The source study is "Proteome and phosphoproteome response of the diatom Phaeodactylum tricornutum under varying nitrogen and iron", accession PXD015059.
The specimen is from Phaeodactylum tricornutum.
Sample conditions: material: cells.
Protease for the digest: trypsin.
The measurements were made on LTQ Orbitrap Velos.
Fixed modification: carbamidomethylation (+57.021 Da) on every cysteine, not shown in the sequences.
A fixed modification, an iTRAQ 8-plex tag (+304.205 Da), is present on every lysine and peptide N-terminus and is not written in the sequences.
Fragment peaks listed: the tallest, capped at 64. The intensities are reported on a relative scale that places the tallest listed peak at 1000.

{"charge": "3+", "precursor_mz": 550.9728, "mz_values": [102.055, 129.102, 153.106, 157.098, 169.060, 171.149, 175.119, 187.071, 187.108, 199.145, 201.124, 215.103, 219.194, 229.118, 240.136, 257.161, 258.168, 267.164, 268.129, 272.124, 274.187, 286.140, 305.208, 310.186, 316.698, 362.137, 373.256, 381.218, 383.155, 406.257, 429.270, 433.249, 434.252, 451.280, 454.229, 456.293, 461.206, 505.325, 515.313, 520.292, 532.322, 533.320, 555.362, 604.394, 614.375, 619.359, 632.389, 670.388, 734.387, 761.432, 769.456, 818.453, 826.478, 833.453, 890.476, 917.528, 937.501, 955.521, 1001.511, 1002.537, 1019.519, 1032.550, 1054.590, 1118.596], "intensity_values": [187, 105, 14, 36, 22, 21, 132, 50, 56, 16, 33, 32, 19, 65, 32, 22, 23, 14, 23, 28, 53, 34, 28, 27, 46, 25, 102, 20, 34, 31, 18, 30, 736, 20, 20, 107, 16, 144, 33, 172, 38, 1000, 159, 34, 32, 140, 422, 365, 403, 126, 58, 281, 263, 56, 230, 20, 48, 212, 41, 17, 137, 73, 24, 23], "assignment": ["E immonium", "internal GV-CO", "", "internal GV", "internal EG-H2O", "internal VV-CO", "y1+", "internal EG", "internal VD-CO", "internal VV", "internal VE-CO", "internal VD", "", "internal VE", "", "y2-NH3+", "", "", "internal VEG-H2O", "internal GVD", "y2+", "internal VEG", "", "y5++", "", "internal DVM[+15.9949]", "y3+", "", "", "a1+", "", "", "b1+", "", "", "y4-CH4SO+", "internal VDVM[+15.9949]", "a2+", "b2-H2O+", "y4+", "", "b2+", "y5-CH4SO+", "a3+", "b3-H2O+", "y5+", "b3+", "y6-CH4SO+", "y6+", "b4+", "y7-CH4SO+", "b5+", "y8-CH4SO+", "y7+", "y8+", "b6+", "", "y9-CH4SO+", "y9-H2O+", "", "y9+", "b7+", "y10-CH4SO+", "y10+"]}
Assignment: EVVEGVDVM[+15.9949]VVR
Confidence in the match: 0.99
Mods: oxidation on M9 | Molecular formula: C64[13C]7H123N18[15N]O23S | Precursor error: +0.0 ppm | Matched intensity: 94% | Cleavages seen: 11 of 11 | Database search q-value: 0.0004 | Protein match: Isopropylmalate dehydrogenase-like domain-containing protein (PTTT1_LOCUS8286, A0A8J9S3R3) | Species: Phaeodactylum tricornutum | Observed mass: 1649.897 Da | Order not fixed by the main ion series: none